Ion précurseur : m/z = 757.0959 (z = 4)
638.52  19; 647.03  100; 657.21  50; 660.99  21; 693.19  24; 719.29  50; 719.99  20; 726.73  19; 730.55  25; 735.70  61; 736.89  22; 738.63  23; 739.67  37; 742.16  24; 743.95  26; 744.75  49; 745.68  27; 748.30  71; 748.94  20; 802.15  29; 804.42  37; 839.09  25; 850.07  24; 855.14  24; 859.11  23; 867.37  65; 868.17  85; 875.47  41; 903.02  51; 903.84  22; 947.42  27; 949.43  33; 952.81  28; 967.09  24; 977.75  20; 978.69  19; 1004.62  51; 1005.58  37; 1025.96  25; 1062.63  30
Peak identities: 867.37 -> y15++ | 903.02 -> y16++ | 657.21 -> b5 | 804.42 -> b6 | 949.43 -> y8 | 1062.63 -> y9 | 839.09 -> y14++ | 967.09 -> y17++ | 660.99 -> y11++
Candidate peptides:
1. NQEWVFSSDQAGDQIEEINNQM(+15.99)LASR	very likely
Modifications: oxidation on M22; Precursor mass error: +0.8 ppm; Explained intensity: 24%; Bonds covered: 9 of 25; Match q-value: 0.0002; Observed mass: 3024.354 Da; Order not fixed by the main ion series: N1-V5, S7-D9, D13-I15, N19-R26

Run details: The study's record names Bathymodiolus thermophilus and Bathymodiolus azoricus. Sample conditions: material: gill tissue. Proteolysis: trypsin. Fragment masses are of low resolution, good to about 0.5 m/z.